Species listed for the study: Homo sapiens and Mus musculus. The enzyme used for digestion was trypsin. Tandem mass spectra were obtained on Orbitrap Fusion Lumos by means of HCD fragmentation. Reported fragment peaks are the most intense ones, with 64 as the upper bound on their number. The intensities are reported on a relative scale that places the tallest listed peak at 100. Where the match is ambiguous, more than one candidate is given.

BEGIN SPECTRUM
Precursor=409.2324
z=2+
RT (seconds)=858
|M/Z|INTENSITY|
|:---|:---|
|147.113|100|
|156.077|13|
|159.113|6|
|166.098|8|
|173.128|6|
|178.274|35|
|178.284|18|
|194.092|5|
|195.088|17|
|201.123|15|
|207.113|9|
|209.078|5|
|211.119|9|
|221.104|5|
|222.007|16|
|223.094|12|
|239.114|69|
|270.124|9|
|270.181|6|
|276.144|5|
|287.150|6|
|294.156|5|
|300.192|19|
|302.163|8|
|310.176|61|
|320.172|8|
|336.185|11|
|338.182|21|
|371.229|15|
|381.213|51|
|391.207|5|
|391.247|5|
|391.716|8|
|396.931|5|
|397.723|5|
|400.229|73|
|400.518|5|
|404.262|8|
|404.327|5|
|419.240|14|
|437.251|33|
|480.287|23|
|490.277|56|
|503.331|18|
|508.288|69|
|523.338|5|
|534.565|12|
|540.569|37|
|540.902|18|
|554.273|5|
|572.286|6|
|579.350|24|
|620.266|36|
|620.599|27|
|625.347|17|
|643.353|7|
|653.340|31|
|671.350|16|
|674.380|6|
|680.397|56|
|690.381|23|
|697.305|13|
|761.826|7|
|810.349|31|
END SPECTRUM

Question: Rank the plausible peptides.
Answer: HTVVAYK
ID confidence: very strong

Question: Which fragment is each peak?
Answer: 147.113 is y(1), 310.176 is y(2), 381.213 is y(3), 480.287 is y(4), 579.350 is y(5), 680.397 is y(6), 239.114 is b(2), 338.182 is b(3), 437.251 is b(4), 508.288 is b(5), 671.350 is b(6), 221.104 is b(2)-H2O, 320.172 is b(3)-H2O, 419.240 is b(4)-H2O, 490.277 is b(5)-H2O, 653.340 is b(6)-H2O, 211.119 is a(2), 643.353 is a(6), 400.229 is p-H2O++, 173.128 is int(TV-CO), 201.123 is int(TV), 270.181 is int(VVA), 300.192 is int(TVV), 371.229 is int(TVVA)

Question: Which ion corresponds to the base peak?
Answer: The peak at m/z 147.113 comes from y(1), that is, the last residue (K), charge 1+.

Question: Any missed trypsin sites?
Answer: There are none.

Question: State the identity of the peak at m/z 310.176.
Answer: m/z 310.176, ion y(2), the last 2 residues (YK), charge 1+.